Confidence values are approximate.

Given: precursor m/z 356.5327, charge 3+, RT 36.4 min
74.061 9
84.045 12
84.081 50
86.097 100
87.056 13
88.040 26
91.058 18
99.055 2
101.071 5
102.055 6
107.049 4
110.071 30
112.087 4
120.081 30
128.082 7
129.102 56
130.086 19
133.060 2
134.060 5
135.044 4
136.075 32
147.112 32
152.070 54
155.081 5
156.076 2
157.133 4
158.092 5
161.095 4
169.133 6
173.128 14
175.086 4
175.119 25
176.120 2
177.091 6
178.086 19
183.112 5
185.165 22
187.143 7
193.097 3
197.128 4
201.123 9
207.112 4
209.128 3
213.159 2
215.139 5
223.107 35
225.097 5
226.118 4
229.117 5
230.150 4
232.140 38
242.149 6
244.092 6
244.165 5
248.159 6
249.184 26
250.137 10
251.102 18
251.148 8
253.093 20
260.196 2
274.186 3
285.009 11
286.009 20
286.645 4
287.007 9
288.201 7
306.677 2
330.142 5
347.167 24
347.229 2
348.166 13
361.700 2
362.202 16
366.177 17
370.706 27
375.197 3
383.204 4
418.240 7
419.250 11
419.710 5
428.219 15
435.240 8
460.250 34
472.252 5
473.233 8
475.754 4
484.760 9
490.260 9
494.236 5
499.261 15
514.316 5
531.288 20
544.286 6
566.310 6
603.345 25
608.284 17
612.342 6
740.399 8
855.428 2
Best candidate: VLDHLQNTK (confidence 99%)
Modifications: none; Chemical formula: C46H78N14O15; Precursor mass error: -0.8 ppm; Share of listed intensity explained: 42%; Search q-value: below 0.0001; Taxon: Saccharomyces cerevisiae; Precursor neutral mass: 1066.576 Da; Order not fixed by the main ion series: none
Identified fragments:
mz,ion
147.11,y1
74.06,y1 2+
248.16,y2
362.20,y3
490.26,y4
603.35,y5
740.40,y6
370.71,y6 2+
855.43,y7
428.22,y7 2+
484.76,y8 2+
213.16,b2
129.10,y1-H2O
130.09,y1-NH3
230.15,y2-H2O
472.25,y4-H2O
473.23,y4-NH3
361.70,y6-H2O 2+
475.75,y8-H2O 2+
185.17,a2
366.18,int(LDH)
494.24,int(DHLQ)
84.05,imm Q-NH3
84.08,imm K-NH3
86.10,imm L/I
87.06,imm N
88.04,imm D
101.07,imm Q
110.07,imm H

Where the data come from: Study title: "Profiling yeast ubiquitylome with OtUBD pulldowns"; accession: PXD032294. The specimen is from Saccharomyces cerevisiae. Sample conditions: material: whole cell lysate, affinity pulldown eluate; medium: YPD; time: mid-exponential phase. Proteins were proteolysed with trypsin. Recorded on Q Exactive.